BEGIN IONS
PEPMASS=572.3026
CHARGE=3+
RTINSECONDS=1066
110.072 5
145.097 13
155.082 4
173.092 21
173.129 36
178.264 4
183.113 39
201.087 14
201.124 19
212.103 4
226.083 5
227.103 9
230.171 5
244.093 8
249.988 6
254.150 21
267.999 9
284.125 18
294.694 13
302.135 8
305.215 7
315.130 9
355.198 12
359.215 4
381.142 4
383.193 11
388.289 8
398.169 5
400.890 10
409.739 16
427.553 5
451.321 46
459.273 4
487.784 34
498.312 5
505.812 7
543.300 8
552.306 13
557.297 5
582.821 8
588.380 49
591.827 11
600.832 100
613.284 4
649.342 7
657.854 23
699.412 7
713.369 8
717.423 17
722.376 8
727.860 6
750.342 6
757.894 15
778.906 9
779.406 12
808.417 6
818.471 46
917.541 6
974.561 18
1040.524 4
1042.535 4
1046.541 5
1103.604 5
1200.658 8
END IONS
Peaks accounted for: 451.321 is y(1) +K[TMTpro]; 588.380 is y(2) +H; 294.694 is y(2)++; 717.423 is y(3) +E; 359.215 is y(3)++; 818.471 is y(4) +T; 409.739 is y(4)++; 917.541 is y(5) +V; 459.273 is y(5)++; 974.561 is y(6) +G; 487.784 is y(6)++; 1103.604 is y(7) +E; 552.306 is y(7)++; 1200.658 is y(8) +P; 600.832 is y(8)++; 657.854 is y(9)++ +N; 722.376 is y(10)++ +E; 757.894 is y(11)++ +A; 808.417 is y(12)++ +T; 201.124 is b(2) +VT; 699.412 is y(3)-H2O; 543.300 is y(7)-H2O++; 591.827 is y(8)-H2O++; 649.342 is y(9)-NH3++; 713.369 is y(10)-H2O++; 183.113 is b(2)-H2O; 254.150 is b(3)-H2O; 383.193 is b(4)-H2O; 173.129 is a(2); 145.097 is TA-CO internal; 155.082 is TA-H2O internal; 173.092 is TA internal; 201.087 is AE internal; 212.103 is NP internal; 226.083 is EN-H2O internal; 227.103 is PE internal; 244.093 is EN internal; 284.125 is PEG internal; 302.135 is TAE internal; 315.130 is AEN internal; 398.169 is NPEG internal; 613.284 is PEGVTE internal; 110.072 is imm H; 305.215 is intact tag
Peptide: VTAENPEGVTEHK[TMTpro]
Estimated confidence: 0.99
Molecular formula: C67[13C]7H120N18[15N]2O26
Calculated monoisotopic mass: 1713.8858 Da
From protein: Titin (Ttn, A2ASS6)
Protein positions: 1918-1930
Protein's organism: Mus musculus
Observed mass: 1713.886 Da
Residues the ladder does not order: none

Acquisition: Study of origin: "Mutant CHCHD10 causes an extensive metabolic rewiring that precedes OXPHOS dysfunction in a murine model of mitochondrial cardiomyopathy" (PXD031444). The material is from Mus musculus. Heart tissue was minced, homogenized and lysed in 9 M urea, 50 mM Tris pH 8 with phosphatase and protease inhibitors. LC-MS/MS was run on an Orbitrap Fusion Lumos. Sample conditions: material: heart. The peptides come from proteins digested with trypsin. Instrument: Orbitrap Fusion Lumos (fragmentation by HCD).